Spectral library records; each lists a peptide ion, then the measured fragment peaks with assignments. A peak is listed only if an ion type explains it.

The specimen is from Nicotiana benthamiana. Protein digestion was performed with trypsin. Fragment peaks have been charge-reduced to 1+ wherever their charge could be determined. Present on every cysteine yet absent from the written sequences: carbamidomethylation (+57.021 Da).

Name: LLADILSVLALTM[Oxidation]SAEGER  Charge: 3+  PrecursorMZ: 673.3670
199.180	1000 "a2"
227.175	643 "b2"
300.156	237 "internal LAD"
361.183	240 "y3"
413.237	250 "b4"
490.225	256 "y4"
561.265	306 "y5"
648.295	720 "y6"
731.332	157 "y7-CH4SO"
795.330	387 "y7"
807.498	210 "b8-H2O"
825.508	251 "b8"
832.379	472 "y8-CH4SO"
896.377	871 "y8"
1009.461	378 "y9"
1016.500	167 "y10-CH4SO"
1080.497	384 "y10"
1193.578	220 "y11"
Match probability: 0.99

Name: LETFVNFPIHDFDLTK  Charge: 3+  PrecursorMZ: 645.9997
102.055	185 "E immonium"
110.071	162 "H immonium"
120.081	569 "F immonium"
129.102	215 "y1-H2O"
130.086	99 "y1-NH3"
147.113	198 "y1"
183.149	146 "internal PI-CO"
211.144	120 "internal PI"
214.118	103 "internal VN"
215.139	639 "a2"
221.128	243 "internal TF-CO"
243.134	492 "b2"
249.123	221 "internal TF"
361.187	115 "internal FVN"
361.244	95 "y3"
875.424	261 "y7"
1085.561	1000 "y9"
1232.630	359 "y10"
1346.675	421 "y11"
1445.738	402 "y12"
1592.807	191 "y13"
1693.856	333 "y14"
1822.902	78 "y15"
Match probability: 0.99

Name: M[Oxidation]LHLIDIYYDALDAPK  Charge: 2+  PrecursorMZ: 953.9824
110.071	52 "H immonium"
244.165	132 "y2"
251.150	40 "internal LH"
315.202	63 "y3"
334.187	44 "b3-CH4SO"
398.184	118 "b3"
430.230	28 "y4"
447.271	28 "b4-CH4SO"
483.274	34 "a4"
511.271	90 "b4"
614.351	39 "y6"
624.353	58 "b5"
739.380	59 "b6"
852.464	47 "b7"
892.440	32 "y8"
1015.528	37 "b8"
1055.503	67 "y9"
1168.587	53 "y10"
1283.614	166 "y11"
1293.628	32 "b10"
1396.699	177 "y12"
1509.782	101 "y13"
1592.768	44 "b13"
1646.839	190 "y14"
1663.806	35 "b14"
1906.961	1000 "prec"
Match probability: 0.99

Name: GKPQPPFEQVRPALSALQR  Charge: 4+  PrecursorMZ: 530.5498
102.055	130 "E immonium"
120.081	742 "F immonium"
175.119	179 "y1"
186.123	169 "b2"
226.118	215 "internal PQ"
249.123	170 "internal FE-CO"
277.118	134 "internal FE"
416.261	285 "y3"
487.298	232 "y4"
508.288	223 "b5"
574.330	401 "y5"
605.345	228 "b6"
1110.675	261 "y10"
1238.730	666 "y11"
1349.763	163 "y12-H2O"
1367.774	815 "y12"
1432.768	415 "b13"
1514.844	329 "y13"
1545.852	201 "b14"
1611.895	503 "y14"
1614.876	143 "b15-H2O"
1690.936	281 "y15-H2O"
1708.949	1000 "y15"
Match probability: 0.99